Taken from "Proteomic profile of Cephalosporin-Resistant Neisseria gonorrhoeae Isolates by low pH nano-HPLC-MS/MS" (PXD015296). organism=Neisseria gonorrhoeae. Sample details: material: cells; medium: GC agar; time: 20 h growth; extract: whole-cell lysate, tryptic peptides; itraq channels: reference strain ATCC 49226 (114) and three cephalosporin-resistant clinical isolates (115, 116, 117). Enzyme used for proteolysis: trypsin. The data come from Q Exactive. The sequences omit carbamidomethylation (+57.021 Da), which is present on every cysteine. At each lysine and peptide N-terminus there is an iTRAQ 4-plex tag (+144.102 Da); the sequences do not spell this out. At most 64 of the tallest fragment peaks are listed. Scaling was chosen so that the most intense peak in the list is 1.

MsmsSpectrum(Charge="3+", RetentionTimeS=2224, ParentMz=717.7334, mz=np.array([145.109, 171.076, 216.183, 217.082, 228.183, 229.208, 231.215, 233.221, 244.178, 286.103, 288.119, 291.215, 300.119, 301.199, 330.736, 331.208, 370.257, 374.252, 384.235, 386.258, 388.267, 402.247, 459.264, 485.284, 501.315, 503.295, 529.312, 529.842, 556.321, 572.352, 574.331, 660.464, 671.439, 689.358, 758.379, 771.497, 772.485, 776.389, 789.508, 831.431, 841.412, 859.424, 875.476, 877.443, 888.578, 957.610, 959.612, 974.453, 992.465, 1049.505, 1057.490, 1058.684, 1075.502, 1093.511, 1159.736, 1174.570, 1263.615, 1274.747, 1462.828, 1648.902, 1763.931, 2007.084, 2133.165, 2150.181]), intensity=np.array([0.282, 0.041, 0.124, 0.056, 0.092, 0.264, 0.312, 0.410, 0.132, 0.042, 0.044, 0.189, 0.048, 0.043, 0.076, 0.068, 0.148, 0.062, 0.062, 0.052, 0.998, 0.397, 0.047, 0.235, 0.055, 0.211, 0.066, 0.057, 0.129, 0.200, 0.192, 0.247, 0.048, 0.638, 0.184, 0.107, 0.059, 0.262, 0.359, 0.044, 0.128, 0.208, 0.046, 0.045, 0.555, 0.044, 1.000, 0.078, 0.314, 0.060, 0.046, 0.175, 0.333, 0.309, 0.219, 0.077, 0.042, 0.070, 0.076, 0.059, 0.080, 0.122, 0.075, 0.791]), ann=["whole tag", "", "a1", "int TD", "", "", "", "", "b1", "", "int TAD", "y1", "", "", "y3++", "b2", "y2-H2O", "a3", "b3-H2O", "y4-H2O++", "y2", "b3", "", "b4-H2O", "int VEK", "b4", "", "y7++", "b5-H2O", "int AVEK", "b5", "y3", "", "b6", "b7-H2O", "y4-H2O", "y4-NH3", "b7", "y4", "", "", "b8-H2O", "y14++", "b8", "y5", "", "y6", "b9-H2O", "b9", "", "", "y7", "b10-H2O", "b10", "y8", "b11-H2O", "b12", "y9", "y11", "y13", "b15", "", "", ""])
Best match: VSATADSTDTVAVEKPK (confident, 99%)
PTMs: only the fixed ones
Molecular formula: C84[13C]9H159N22[15N]3O32
Mass error: -0.6 ppm
Matched intensity: 77%
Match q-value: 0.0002
Stretches of unproven order: none